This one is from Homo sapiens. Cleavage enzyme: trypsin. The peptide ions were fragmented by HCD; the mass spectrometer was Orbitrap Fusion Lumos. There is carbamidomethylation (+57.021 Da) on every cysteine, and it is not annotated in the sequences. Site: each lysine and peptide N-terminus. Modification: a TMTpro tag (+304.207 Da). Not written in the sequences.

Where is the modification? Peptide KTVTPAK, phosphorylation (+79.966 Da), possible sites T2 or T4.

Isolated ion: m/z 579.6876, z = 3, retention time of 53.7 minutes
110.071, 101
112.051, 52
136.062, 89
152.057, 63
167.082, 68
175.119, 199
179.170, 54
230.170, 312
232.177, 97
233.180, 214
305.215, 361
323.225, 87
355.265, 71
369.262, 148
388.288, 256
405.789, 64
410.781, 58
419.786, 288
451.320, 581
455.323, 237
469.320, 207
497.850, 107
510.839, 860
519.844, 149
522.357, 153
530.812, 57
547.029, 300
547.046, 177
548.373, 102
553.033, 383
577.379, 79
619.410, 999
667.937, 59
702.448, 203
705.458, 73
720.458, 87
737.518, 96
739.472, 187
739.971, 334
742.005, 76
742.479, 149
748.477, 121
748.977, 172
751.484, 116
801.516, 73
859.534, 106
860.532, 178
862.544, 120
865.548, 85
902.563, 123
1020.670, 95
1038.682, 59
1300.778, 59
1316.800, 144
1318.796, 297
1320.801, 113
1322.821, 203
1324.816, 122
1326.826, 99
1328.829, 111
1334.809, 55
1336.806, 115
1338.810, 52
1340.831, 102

The observation of b2++ at 419.786 and b3++ at 469.320 is consistent with T4 and inconsistent with T2. The modification is on T4: KTVT[+79.9663]PAK.

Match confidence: 98%
Annotation: 451.32 -> y1, 522.36 -> y2, 619.41 -> y3, 737.52 -> b1, 369.26 -> b1++, 419.79 -> b2++, 469.32 -> b3++, 702.45 -> y4-H3PO4, 801.52 -> y5-H3PO4, 902.56 -> y6-H3PO4, 410.78 -> b2-H2O++, 1020.67 -> b4-H3PO4, 510.84 -> b4-H3PO4++, 547.03 -> precursor-H3PO4+++, 305.22 -> intact tag